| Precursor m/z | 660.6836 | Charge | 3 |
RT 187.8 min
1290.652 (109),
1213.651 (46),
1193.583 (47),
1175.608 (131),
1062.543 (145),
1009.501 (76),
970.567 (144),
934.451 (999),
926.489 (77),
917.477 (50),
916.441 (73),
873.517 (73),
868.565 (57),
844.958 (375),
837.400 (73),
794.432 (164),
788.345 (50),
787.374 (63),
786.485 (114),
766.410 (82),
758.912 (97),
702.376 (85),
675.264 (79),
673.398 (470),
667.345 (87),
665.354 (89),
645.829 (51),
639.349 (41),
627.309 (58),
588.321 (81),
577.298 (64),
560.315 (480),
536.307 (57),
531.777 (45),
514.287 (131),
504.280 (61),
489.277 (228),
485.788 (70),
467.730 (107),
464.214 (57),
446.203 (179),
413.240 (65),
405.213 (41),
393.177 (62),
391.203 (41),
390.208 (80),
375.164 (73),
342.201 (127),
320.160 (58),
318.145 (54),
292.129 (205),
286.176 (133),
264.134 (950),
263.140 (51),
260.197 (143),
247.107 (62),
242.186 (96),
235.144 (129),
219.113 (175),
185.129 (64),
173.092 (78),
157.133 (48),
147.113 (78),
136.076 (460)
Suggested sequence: [Carbamidomethyl]-AYTALLDLKPGDEFEIK
Conf.: medium, 75%
Other contenders: other (very low, 25%)
Ion assignments: 136.076: imm(Y), 147.113: y1, 157.133: int. AL-CO, 173.092: int. TA, 185.129: int. AL, 242.186: y2-H2O, 260.197: y2, 264.134: a2, 286.176: int. TAL, 292.129: b2, 342.201: int. LLD, 375.164: b3-H2O, 393.177: b3, 413.240: int. ALLD, 446.203: b4-H2O, 464.214: b4, 467.730: y8^2, 531.777: y9^2, 536.307: y4, 577.298: b5, 588.321: y10^2, 645.829: y11^2, 665.354: y5, 675.264: int. PGDEFE, 702.376: y12^2, 758.912: y13^2, 794.432: y14^2, 837.400: y7, 844.958: y15^2, 916.441: y8-H2O, 917.477: b16^2, 926.489: y16^2, 934.451: y8, 1062.543: y9, 1290.652: y11

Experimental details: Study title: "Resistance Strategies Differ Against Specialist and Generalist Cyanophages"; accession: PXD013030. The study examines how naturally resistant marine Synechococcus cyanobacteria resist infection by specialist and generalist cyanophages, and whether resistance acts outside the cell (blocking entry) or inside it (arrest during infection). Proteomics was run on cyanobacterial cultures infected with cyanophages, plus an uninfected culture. Conditions of this sample: organism: Synechococcus; treatment: cyanophage infection. Protease for the digest: trypsin. Fragmentation: HCD; instrument: Q Exactive.